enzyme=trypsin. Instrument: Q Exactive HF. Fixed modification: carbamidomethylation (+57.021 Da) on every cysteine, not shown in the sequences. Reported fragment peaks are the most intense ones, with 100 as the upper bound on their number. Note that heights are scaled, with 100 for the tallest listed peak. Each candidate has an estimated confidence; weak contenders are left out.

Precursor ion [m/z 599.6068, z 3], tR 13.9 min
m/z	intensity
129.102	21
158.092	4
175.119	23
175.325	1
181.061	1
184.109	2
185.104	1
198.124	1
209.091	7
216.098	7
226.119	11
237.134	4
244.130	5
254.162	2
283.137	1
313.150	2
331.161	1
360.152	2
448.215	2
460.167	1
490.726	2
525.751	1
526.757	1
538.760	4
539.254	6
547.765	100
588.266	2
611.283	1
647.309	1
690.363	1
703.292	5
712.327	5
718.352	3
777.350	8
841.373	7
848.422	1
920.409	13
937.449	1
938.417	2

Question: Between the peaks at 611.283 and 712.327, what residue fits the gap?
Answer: Gap of 101.044 observed, consistent with residue mass 101.048 for threonine (T).

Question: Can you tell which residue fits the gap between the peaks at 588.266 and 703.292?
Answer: The residue matching the gap of 115.026 is aspartate (D), residue mass 115.027.

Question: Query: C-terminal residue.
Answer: R, that is, arginine.

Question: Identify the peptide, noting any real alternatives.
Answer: DKSQEDPRETYASDR, 0.99

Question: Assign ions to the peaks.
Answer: 158.092 = y1-17, 175.119 = y1, 216.098 = y4-17^2, 226.119 = b2-18, 244.130 = b2, 254.162 = int PR, 313.150 = b3-18, 331.161 = b3, 360.152 = y3-17, 448.215 = y4, 460.167 = int SQED, 490.726 = y8-17^2, 538.760 = y9-18^2, 539.254 = y9-17^2, 547.765 = y9^2, 588.266 = b5, 611.283 = y5, 703.292 = b6, 712.327 = y6, 718.352 = int PRETYA, 777.350 = y13^2, 841.373 = y7, 938.417 = b8-18

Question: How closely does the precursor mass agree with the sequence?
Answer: Calc. m/z 599.6064, error +0.7 ppm.

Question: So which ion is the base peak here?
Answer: At m/z 547.765 the ion is y9^2, which denotes the last 9 residues (PRETYASDR), charge 2+.

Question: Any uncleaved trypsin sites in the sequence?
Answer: n = 2; after K2 and R8.

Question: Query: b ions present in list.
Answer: b2, b3, b5 and b6.